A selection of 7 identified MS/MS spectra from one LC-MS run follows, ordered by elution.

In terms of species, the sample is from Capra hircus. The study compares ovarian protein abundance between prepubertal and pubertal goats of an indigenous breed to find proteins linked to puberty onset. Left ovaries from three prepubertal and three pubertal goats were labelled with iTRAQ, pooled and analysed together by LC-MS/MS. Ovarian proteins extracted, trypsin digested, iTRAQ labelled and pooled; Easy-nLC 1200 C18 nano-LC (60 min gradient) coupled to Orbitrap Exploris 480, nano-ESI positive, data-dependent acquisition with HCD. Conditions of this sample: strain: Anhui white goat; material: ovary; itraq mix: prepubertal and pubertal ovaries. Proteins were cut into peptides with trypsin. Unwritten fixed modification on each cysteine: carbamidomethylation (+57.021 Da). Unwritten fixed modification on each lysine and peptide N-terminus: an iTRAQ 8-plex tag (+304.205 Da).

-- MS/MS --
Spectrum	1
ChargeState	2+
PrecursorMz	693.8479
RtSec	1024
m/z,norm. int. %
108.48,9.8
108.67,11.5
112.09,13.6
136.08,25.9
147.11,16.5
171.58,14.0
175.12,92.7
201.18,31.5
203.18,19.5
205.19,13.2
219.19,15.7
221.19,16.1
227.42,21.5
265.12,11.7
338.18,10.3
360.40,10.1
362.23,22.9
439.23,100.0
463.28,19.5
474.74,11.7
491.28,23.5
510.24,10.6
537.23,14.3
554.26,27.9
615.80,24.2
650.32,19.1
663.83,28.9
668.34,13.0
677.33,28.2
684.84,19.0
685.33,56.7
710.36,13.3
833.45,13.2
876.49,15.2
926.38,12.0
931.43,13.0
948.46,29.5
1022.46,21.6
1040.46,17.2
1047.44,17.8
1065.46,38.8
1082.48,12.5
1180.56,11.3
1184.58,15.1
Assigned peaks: 175.12 y1 +R | 338.18 y2 +Y | 439.23 y3 +T | 554.26 y4 +D | 710.36 y5 +R | 362.23 b1 +G | 491.28 b2 +E | 677.33 b4 +AD | 833.45 b5 +R | 948.46 b6 +D | 474.74 b6(2+) | 537.23 y4-17 | 931.43 b6-17 | 463.28 a2 | 684.84 p-18(2+) | 685.33 p-17(2+) | 112.09 imm R-17 | 136.08 imm Y
Potential peptides:
1. GEADRDTYR (confidence 99%)
Elemental formula: C50[13C]7H91N18[15N]O21 | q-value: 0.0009 | Observed mass: 1385.681 Da

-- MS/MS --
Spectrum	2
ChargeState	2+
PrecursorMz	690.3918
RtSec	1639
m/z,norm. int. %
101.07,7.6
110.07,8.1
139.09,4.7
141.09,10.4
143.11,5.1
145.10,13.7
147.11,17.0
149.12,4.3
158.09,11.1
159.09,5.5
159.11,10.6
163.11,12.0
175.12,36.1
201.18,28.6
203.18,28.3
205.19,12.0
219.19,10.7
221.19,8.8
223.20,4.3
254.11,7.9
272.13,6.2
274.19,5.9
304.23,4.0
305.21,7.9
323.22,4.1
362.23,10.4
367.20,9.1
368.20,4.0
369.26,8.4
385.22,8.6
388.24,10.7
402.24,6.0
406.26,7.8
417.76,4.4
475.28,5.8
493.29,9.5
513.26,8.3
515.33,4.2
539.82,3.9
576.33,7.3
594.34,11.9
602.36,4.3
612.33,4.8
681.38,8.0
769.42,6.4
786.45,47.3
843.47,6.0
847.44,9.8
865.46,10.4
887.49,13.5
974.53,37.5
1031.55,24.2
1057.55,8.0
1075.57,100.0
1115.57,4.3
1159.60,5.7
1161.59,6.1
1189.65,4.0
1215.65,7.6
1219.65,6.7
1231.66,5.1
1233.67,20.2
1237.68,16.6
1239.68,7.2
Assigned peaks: 175.12 y1 +R | 274.19 y2 +V | 402.24 y3 +Q | 515.33 y4 +I | 602.36 y5 +S | 786.45 y7 +PS | 887.49 y8 +T | 974.53 y9 +S | 406.26 b1 +T | 493.29 b2 +S | 594.34 b3 +T | 865.46 b6 +PSS | 158.09 y1-17 | 385.22 y3-17 | 769.42 y7-17 | 475.28 b2-18 | 576.33 b3-18 | 847.44 b6-18 | 681.38 p-18(2+) | 254.11 int. PSS-18 | 272.13 int. PSS | 513.26 int. PSSIQ | 612.33 int. PSSIQV | 101.07 imm Q
Potential peptides:
1. TSTPSSIQVR (confidence 99%)
Elemental formula: C51[13C]7H102N17[15N]O20 | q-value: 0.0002 | Observed mass: 1378.769 Da

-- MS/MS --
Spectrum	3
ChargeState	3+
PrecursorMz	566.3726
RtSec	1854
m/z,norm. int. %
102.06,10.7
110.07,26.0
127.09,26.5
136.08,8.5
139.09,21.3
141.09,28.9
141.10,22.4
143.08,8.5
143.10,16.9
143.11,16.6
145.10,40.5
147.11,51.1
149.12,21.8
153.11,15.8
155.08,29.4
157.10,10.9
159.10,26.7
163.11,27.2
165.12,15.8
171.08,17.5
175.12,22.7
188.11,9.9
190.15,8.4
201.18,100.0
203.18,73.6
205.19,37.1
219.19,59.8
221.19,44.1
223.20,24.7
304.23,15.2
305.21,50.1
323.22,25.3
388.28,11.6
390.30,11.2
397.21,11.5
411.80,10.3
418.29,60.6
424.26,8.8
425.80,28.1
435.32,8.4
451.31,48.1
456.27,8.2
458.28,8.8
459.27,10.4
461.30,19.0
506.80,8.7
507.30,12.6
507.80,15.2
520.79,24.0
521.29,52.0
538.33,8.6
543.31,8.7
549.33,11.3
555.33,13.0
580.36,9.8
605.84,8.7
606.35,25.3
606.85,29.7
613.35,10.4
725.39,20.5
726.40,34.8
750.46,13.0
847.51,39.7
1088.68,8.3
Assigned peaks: 451.31 y1 +K | 580.36 y2 +E | 750.46 y4 +GL | 847.51 y5 +P | 424.26 y5(2+) | 418.29 b1 +L | 425.80 b2(2+) +K | 390.30 a1 | 102.06 imm E | 305.21 tag ion
Potential peptides:
1. LKPGLEK (confidence 90%)
Elemental formula: C57[13C]21H137N18[15N]3O19 | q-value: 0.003 | Observed mass: 1696.096 Da

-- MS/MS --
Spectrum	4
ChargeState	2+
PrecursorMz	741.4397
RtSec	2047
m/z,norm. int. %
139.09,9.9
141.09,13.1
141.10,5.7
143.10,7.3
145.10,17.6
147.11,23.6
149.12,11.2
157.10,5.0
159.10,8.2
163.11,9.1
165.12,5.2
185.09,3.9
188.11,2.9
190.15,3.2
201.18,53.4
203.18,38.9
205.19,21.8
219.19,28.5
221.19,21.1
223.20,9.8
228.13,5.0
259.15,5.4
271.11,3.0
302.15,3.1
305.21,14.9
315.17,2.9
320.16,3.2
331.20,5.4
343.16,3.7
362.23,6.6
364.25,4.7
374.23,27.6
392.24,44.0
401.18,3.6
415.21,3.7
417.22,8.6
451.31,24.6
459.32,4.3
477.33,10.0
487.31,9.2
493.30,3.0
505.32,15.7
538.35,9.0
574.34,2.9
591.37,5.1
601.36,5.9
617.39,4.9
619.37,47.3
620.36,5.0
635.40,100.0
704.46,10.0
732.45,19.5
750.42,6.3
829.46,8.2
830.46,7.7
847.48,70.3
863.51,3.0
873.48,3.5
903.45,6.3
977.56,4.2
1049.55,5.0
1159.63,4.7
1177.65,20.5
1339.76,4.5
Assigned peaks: 451.31 y1 +K | 538.35 y2 +S | 635.40 y3 +P | 750.42 y4 +D | 863.51 y5 +L | 977.56 y6 +N | 392.24 b1 +S | 505.32 b2 +L | 619.37 b3 +N | 732.45 b4 +L | 847.48 b5 +D | 617.39 y3-18 | 487.31 b2-18 | 601.36 b3-18 | 829.46 b5-18 | 830.46 b5-17 | 364.25 a1 | 477.33 a2 | 591.37 a3 | 704.46 a4 | 157.10 int. PS-28 | 185.09 int. PS | 228.13 int. LN | 343.16 int. NLD
Potential peptides:
1. SLNLDPSK (confidence 99%)
Elemental formula: C51[13C]14H112N16[15N]2O20 | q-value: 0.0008 | Observed mass: 1480.865 Da

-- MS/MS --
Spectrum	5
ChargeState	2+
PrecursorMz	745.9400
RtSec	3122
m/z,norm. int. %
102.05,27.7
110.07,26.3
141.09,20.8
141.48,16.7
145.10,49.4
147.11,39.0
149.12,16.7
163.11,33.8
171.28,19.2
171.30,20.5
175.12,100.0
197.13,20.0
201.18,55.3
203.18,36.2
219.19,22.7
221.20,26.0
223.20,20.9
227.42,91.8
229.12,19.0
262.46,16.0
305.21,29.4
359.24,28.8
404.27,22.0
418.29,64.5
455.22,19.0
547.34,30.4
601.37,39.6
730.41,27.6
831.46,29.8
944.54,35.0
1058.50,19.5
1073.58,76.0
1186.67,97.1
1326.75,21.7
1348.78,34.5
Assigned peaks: 175.12 y1 +R | 359.24 y3 +AI | 601.37 y5 +LE | 730.41 y6 +E | 831.46 y7 +T | 944.54 y8 +L | 1073.58 y9 +E | 418.29 b1 +L | 547.34 b2 +E | 102.05 imm E | 305.21 tag ion
Potential peptides:
1. LELTELEAIR (confidence 99%)
Elemental formula: C59[13C]7H115N16[15N]O21 | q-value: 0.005 | Observed mass: 1489.865 Da

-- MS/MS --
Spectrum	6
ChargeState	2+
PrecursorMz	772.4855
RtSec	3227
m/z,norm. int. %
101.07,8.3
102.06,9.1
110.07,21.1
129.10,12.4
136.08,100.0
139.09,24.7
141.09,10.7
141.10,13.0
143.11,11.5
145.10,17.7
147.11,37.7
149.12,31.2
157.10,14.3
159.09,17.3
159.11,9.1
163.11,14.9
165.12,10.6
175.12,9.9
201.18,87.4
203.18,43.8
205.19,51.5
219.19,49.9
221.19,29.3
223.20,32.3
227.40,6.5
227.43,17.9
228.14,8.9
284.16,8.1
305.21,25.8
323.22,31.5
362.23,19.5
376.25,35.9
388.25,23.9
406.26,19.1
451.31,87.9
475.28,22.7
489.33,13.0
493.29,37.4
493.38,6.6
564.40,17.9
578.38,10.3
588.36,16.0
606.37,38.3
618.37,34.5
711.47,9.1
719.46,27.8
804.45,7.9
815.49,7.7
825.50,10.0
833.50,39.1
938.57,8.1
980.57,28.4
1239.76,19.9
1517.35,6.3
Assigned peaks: 451.31 y1 +K | 564.40 y2 +I | 711.47 y3 +F | 825.50 y4 +N | 406.26 b1 +T | 493.29 b2 +S | 606.37 b3 +I | 719.46 b4 +L | 833.50 b5 +N | 980.57 b6 +F | 475.28 b2-18 | 588.36 b3-18 | 815.49 b5-18 | 578.38 a3 | 305.21 tag ion
Potential peptides:
1. TSILNFIK (confidence 99%)
Elemental formula: C58[13C]14H122N16[15N]2O18 | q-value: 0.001 | Observed mass: 1542.956 Da

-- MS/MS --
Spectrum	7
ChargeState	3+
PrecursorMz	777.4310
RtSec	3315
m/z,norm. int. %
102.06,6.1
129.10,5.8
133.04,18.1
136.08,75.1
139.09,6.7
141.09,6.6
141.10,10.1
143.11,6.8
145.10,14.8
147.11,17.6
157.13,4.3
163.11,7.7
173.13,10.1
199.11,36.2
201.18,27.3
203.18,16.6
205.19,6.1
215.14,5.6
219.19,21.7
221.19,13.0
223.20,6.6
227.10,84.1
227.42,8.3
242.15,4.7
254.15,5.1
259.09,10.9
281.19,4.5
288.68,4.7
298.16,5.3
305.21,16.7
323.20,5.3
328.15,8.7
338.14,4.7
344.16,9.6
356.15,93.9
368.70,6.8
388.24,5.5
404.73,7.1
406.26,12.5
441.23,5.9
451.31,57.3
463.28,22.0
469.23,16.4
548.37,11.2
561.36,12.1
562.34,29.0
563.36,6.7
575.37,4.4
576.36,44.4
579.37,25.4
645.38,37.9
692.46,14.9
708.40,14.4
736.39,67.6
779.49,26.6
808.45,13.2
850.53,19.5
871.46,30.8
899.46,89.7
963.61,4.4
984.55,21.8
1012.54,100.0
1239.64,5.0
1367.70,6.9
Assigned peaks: 451.31 y1 +K | 579.37 y2 +Q | 692.46 y3 +L | 779.49 y4 +S | 850.53 y5 +A | 963.61 y6 +L | 406.26 b1 +T | 463.28 b2 +G | 576.36 b3 +L | 736.39 b4 +C | 899.46 b5 +Y | 1012.54 b6 +L | 561.36 y2-18 | 562.34 y2-17 | 548.37 a3 | 708.40 a4 | 871.46 a5 | 199.11 int. PE-28 | 227.10 int. PE | 242.15 int. LQ | 356.15 int. PEE | 469.23 int. LPEE | 102.06 imm E | 133.04 imm C(cam) | 136.08 imm Y | 305.21 tag ion
Potential peptides:
1. TGLCYLPEELASLQK (confidence 99%)
Elemental formula: C90[13C]14H172N24[15N]2O31S | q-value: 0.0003 | Observed mass: 2329.271 Da